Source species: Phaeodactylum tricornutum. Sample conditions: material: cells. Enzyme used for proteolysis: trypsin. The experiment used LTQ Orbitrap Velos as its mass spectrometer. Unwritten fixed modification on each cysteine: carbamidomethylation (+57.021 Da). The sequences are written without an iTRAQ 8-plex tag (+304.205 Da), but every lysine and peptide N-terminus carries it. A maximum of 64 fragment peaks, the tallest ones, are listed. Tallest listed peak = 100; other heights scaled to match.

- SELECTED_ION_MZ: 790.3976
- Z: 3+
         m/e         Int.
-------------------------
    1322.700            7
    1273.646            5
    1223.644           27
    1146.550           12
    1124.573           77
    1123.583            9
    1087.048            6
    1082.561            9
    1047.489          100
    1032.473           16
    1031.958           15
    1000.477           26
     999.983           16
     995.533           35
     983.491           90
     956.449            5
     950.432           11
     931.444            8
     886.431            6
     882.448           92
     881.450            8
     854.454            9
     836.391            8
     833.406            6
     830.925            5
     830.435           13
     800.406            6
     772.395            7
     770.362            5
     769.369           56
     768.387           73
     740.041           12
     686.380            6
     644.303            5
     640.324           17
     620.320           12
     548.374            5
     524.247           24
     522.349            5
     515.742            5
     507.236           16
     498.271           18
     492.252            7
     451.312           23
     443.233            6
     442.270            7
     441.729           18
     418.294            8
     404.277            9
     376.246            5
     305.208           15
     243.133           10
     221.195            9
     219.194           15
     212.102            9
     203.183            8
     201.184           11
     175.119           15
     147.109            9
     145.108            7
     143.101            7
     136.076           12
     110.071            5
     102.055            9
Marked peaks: 102.06 is imm. E | 136.08 is imm. Y | 175.12 is y1 | 212.10 is internal PN | 243.13 is internal EL | 443.23 is y4-CH4SO | 507.24 is y4 | 515.74 is y9-NH3^2 | 524.25 is y9^2 | 620.32 is y5 | 640.32 is b3 | 769.37 is b4 | 772.40 is y7-CH4SO | 836.39 is y7 | 854.45 is a5 | 882.45 is b5 | 886.43 is y8-CH4SO | 950.43 is y8 | 983.49 is y9-CH4SO | 995.53 is b6 | 1047.49 is y9 | 1082.56 is y10-CH4SO | 1124.57 is b7 | 1146.55 is y10 | 1223.64 is b8 | 1322.70 is b9
Putative peptide: GYDELIEVVPNSELGM[Oxidation]QR
Reliability: very strong
Other contenders: none
Modified residues: oxidation on M16
Molecular formula: C95[13C]7H165N26[15N]O35S
Matched intensity: 61%
Cleavages seen: 12 of 17
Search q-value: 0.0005
Organism: Phaeodactylum tricornutum
Measured neutral mass: 2368.171 Da
Stretches of unproven order: G1-D3, S12-E13, G15-Q17